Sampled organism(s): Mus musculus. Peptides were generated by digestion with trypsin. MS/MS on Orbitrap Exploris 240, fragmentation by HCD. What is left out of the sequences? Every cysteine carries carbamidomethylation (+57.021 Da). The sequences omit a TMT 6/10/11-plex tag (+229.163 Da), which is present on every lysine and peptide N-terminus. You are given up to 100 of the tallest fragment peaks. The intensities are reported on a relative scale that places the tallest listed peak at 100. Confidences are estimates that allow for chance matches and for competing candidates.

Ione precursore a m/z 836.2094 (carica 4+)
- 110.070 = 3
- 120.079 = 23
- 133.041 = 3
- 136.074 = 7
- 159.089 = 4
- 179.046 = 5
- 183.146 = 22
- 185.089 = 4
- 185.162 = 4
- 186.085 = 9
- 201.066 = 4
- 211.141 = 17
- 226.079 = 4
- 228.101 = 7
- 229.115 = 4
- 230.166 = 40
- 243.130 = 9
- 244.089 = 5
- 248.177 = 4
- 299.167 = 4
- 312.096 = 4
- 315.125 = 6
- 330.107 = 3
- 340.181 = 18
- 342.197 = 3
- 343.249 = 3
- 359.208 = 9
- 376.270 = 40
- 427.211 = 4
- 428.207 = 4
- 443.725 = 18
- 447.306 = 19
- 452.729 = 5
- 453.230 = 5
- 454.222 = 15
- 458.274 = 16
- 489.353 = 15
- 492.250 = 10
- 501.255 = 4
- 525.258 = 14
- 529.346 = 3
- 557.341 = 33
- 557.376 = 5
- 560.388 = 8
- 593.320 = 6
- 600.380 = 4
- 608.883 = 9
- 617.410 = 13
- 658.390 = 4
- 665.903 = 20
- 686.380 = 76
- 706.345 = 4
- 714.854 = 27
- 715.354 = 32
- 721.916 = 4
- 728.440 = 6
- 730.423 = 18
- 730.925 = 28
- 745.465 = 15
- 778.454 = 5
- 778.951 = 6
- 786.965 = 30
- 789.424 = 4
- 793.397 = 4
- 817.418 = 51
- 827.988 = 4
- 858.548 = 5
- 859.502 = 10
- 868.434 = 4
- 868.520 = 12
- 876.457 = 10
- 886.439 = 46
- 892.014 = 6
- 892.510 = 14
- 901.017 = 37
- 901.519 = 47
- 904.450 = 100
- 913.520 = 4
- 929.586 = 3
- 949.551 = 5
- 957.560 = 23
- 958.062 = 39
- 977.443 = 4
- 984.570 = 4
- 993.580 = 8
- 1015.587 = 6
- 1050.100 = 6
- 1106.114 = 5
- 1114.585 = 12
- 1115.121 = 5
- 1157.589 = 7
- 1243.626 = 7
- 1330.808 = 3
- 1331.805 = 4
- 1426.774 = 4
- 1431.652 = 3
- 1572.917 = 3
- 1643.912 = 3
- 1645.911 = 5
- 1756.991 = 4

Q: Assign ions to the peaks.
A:
m/z 183.146: internal-PL-CO
m/z 185.089: internal-SP
m/z 186.085: internal-NA
m/z 211.141: internal-PL
m/z 226.079: internal-EN-H2O
m/z 229.115: internal-VE
m/z 230.166: intact tag
m/z 243.130: internal-LE
m/z 244.089: internal-EN
m/z 299.167: internal-NAI
m/z 315.125: internal-ENA
m/z 340.181: internal-PLE
m/z 342.197: internal-IEV
m/z 359.208: b(1)
m/z 376.270: y(1)
m/z 427.211: internal-SPLE
m/z 428.207: internal-LENA
m/z 454.222: internal-PLEN
m/z 458.274: b(2)
m/z 489.353: y(2)
m/z 525.258: internal-PLENA
m/z 529.346: a(3)
m/z 557.341: b(3)
m/z 600.380: y(3)-NH3
m/z 608.883: y(6) 2+
m/z 617.410: y(3)
m/z 658.390: a(4)
m/z 665.903: y(7) 2+
m/z 686.380: b(4)
m/z 721.916: y(8)-NH3 2+
m/z 728.440: y(4)-NH3
m/z 730.423: y(8) 2+
m/z 730.925: y(8) 2+ isotope
m/z 745.465: y(4)
m/z 778.454: y(9)-NH3 2+
m/z 778.951: y(9)-NH3 2+ isotope
m/z 786.965: y(9) 2+
m/z 789.424: a(5)
m/z 817.418: b(5)
m/z 827.988: y(10)-NH3 2+
m/z 859.502: y(5)
m/z 876.457: a(6)
m/z 886.439: b(6)-H2O
m/z 892.014: y(11)-H2O 2+
m/z 892.510: y(11)-NH3 2+
m/z 901.017: y(11) 2+
m/z 901.519: y(11) 2+ isotope
m/z 904.450: b(6)
m/z 957.560: y(12) 2+
m/z 958.062: y(12) 2+ isotope
m/z 984.570: y(13)-NH3 2+
m/z 1050.100: y(14) 2+
m/z 1106.114: y(15)-NH3 2+
m/z 1114.585: b(8)
m/z 1243.626: b(9)
m/z 1330.808: y(7)
m/z 1331.805: y(7) isotope
m/z 1572.917: y(9)

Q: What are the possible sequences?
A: EVVEMSPLENAIEVLENKNQQLK (0.99)

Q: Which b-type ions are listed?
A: b1, b2, b3, b4, b5, b6, b8 and b9.

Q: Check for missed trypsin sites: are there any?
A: 1, after K18.